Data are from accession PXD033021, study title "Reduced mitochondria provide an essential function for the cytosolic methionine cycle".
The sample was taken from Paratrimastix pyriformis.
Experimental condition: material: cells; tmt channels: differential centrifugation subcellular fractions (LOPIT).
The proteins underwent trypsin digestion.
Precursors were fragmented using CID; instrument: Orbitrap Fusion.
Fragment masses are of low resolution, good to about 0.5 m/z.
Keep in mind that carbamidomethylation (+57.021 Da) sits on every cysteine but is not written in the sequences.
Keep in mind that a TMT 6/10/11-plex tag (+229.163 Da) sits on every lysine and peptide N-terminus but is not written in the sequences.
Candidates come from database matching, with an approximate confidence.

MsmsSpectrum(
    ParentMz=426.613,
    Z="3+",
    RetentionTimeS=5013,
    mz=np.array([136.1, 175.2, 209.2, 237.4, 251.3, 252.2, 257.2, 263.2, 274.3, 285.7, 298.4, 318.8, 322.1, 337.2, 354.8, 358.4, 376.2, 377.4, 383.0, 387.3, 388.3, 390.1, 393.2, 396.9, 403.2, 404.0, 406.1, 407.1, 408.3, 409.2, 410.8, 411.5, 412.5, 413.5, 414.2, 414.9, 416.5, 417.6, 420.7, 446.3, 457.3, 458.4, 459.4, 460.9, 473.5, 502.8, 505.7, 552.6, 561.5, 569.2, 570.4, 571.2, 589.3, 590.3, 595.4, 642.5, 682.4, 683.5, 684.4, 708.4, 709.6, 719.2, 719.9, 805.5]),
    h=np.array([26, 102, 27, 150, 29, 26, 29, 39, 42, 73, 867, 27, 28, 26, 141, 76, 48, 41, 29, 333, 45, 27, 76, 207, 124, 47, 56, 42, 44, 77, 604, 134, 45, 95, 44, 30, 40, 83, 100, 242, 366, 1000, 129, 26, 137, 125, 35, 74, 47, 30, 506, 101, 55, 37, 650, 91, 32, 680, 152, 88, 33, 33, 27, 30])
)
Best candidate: QVLLHALVR, near certain
Chemical formula: C56[13C]4H105N16[15N]O13
Calculated monoisotopic mass: 1276.8182 Da
Matched intensity: 75%
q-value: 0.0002
Species: Paratrimastix pyriformis
Order not shown by the fragments: none
Matched peaks: 458.4: y_4; 298.4: y_5²⁺; 683.5: b_4; 595.4: y_5; 410.8: b_5²⁺; 570.4: b_3; 457.3: b_2; 387.3: y_3; 446.3: b_6²⁺; 684.4: b_4 M+1; 354.8: y_6²⁺; 411.5: y_7²⁺; 459.4: y_4 M+1; 502.8: b_7²⁺; 175.2: y_1; 571.2: b_3 M+1; 420.7: p-H2O³⁺; 708.4: y_6; 358.4: b_1; 388.3: y_3 M+1; 274.3: y_2; 709.6: y_6 M+1; 257.2: y_2-NH3; 460.9: y_8²⁺